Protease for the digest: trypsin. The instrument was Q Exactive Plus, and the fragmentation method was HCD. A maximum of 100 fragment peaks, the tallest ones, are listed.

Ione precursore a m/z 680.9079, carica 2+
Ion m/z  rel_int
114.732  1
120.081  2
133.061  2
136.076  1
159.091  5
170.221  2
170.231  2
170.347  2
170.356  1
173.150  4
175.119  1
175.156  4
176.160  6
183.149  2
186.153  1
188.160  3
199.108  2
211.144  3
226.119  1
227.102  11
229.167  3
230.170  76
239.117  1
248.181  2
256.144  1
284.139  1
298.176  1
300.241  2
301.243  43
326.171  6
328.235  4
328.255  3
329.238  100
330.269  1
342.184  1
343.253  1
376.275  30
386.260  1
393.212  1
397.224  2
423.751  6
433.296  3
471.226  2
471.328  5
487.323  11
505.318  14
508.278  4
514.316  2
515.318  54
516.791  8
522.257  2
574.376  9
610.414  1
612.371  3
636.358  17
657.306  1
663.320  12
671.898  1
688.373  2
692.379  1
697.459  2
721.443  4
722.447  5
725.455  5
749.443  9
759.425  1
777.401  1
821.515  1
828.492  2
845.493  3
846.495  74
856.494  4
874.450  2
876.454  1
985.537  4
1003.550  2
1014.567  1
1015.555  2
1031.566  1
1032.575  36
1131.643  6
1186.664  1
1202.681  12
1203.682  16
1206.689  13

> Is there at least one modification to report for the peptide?
Affirmative: a TMT 6/10/11-plex tag on the N-terminus and a TMT 6/10/11-plex tag on K7.

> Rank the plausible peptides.
(+229.16)-VWPLMEK(+229.16)
Posterior probability: 0.99

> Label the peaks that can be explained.
376.275	y1+
505.318	y2+
636.358	y3+
749.443	y4+
846.495	y5+
423.751	y5++
1032.575	y6+
516.791	y6++
329.238	b1+
515.318	b2+
612.371	b3+
725.455	b4+
856.494	b5+
985.537	b6+
1014.567	y6-H2O+
1015.555	y6-NH3+
508.278	y6-NH3++
301.243	a1+
487.323	a2+
697.459	a4+
671.898	precursor-H2O++
183.149	internal PL-CO
211.144	internal PL
256.144	internal WP-CO
284.139	internal WP
342.184	internal PLM
397.224	internal WPL
471.226	internal PLME
159.091	imm. W
230.170	tag ion

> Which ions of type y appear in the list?
y1, y2, y3, y4, y5 and y6.